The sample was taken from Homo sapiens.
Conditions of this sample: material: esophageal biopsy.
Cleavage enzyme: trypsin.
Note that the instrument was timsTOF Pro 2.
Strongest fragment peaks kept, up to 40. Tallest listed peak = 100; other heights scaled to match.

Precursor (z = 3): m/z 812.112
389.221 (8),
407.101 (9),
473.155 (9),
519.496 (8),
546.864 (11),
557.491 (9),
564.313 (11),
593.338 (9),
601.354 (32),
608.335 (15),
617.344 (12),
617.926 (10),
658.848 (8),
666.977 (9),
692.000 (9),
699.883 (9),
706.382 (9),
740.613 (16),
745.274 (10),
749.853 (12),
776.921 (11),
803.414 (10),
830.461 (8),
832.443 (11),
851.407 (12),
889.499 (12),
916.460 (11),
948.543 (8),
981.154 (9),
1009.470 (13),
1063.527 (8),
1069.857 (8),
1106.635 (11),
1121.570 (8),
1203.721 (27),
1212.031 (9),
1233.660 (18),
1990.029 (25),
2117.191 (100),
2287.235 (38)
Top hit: FGLPSPDHVLGLPVGNYVQLLAK
Estimated probability: 60%
Other candidates: something unlisted (40%)
Observed mass: 2433.314 Da
Ions assigned: 601.354 -> y11²⁺ | 608.335 -> b12-H2O²⁺ | 617.344 -> b12²⁺ | 706.382 -> b14-H2O²⁺ | 851.407 -> b8 | 948.543 -> y8 | 1106.635 -> y21-H2O²⁺ | 1233.660 -> b12 | 2117.191 -> y20